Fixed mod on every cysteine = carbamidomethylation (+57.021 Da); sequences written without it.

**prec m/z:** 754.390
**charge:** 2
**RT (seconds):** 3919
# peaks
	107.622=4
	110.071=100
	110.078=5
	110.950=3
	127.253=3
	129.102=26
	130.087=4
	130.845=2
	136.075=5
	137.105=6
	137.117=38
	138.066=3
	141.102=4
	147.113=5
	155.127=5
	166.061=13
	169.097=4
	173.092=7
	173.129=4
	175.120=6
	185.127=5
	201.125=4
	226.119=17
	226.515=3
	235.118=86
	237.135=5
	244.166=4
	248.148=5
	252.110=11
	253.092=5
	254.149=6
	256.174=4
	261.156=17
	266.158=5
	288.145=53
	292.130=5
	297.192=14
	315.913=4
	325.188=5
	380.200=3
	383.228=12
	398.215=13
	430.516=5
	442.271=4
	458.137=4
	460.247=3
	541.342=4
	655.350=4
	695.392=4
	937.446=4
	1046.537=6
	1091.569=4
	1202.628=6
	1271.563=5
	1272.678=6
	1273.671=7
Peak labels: y1 +K at 147.113, y2 +N at 261.156, y3 +H at 398.215, y6 +SGL at 655.350, y9 +YQ[+0.9840]V at 1046.537, y11 +GV at 1202.628, y12 +A at 1273.671, b2 +HP at 235.118, y1-18 at 129.102, y1-17 at 130.087, b3-18 at 288.145, int PA-28 at 141.102, int PA at 169.097, int PAG at 226.119, int HN at 252.110, int PAGV at 325.188, imm H at 110.071, imm Y at 136.075
First choice: HPAGVYQ[+0.9840]VSGLHNK [0.95]
Elemental formula: C67H102N20O20; Calculated mass: 1506.7579 Da; Organism: Homo sapiens

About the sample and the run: This one is from Homo sapiens. Recorded for this sample: material: eutopic endometrial stromal cells; method: SILAC spike-in standard, Q Exactive LC-MS/MS. The digestion used trypsin. Ion dissociation was performed by HCD.